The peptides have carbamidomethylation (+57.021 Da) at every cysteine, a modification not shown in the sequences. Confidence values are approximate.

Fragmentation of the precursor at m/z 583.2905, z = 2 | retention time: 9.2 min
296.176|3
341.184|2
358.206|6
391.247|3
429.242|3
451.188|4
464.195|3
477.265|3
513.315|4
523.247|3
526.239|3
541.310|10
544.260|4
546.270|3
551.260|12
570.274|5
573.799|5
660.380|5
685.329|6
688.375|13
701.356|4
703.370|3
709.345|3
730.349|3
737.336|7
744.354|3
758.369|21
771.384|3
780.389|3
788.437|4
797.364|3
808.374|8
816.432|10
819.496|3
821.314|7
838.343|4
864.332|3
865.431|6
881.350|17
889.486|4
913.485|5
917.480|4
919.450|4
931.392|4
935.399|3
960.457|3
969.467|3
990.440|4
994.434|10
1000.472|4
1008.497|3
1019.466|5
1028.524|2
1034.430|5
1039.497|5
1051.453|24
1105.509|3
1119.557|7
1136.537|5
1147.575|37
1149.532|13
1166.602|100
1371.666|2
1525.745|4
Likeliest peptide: HDAQVWAPNK (fairly high, 90%)
Chemical formula: C52H76N16O15; Theoretical neutral mass: 1164.5676 Da; Precursor error: -1.0 ppm; Cleavages seen: 6 of 9; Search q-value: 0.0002; Protein: G-protein coupled receptor-associated sorting protein 1 (Gprasp1, Q5U4C1); Species: Mus musculus; Residues whose order the peaks leave open: A3-V5, P8-N9
Ion assignments: y3-17 341.184 | y3 358.206 | y4 429.242 | b5 551.260 | a6 709.345 | b6 737.336 | b7 808.374 | y8 913.485 | b9 1019.466 | y9 1028.524

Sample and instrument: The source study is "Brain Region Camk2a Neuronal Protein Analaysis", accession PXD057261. Species sampled: Mus musculus. Protease: trypsin. The data come from timsTOF Pro.